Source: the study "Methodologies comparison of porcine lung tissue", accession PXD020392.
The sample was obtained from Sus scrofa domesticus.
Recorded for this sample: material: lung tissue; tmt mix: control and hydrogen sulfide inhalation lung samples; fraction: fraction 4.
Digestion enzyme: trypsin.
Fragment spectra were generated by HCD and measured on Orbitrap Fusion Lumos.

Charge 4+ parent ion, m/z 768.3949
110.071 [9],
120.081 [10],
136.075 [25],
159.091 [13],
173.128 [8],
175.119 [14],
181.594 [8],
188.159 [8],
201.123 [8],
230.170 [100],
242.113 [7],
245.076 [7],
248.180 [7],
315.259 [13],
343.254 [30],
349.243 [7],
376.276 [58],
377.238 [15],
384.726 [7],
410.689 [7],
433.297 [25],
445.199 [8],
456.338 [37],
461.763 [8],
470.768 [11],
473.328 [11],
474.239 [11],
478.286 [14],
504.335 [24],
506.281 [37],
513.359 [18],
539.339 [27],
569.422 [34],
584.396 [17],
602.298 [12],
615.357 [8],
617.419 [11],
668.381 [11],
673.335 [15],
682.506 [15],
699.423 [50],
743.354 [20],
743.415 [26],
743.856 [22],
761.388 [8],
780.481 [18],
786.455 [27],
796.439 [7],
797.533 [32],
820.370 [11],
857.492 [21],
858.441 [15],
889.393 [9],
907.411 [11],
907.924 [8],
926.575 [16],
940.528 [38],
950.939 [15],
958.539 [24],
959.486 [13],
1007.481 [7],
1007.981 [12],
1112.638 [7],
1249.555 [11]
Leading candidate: [TMT6plex]-LLGADSATVLSAQEPEEGPASQEYK[TMT6plex] with a sodium ion in place of a proton (+21.982 Da) (unlocalised)
How sure: highly likely
Neutral mass: 3069.550 Da
Annotated peaks: 230.170 = cleaved tag; 376.276 = y1; 699.423 = b5; 940.528 = b8-H2O; 456.338 = b2; 343.254 = b1; 539.339 = y2; 786.455 = b6; 136.075 = Imm-Y; 958.539 = b8; 743.856 = y11++ M+1; 857.492 = b7; 743.354 = y11++; 513.359 = b3; 584.396 = b4; 950.939 = y15++; 315.259 = a1; 1007.981 = y16++ M+1; 668.381 = y3; 1007.481 = y16++; 796.439 = y4